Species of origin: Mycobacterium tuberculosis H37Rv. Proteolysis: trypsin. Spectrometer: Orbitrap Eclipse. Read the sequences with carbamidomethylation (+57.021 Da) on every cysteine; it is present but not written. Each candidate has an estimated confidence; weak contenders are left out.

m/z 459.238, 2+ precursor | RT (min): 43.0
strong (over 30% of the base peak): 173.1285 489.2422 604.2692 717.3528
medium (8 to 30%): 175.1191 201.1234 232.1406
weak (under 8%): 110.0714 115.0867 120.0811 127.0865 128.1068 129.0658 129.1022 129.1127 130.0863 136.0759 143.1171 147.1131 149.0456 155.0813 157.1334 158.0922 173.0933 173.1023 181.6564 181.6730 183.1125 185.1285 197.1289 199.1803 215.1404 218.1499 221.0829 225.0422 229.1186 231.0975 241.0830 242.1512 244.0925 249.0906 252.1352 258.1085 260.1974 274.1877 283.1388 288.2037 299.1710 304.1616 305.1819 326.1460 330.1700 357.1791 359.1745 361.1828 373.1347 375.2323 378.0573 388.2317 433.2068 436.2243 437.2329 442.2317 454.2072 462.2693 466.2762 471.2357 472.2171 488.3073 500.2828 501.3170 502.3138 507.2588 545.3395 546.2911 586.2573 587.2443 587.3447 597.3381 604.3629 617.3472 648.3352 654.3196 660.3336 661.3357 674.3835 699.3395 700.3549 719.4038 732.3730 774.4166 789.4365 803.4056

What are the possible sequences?
SLLDQEGR
Reliability: confident, 99%

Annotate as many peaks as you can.
175.1191 y1, 232.1406 y2, 361.1828 y3, 489.2422 y4, 604.2692 y5, 717.3528 y6, 201.1234 b2, 158.0922 y1-NH3, 471.2357 y4-H2O, 472.2171 y4-NH3, 586.2573 y5-H2O, 587.2443 y5-NH3, 699.3395 y6-H2O, 183.1125 b2-H2O, 173.1285 a2, 229.1186 int. LD, 244.0925 int. DQ, 258.1085 int. QE, 357.1791 int. LDQ, 373.1347 int. DQE, 129.1127 imm. R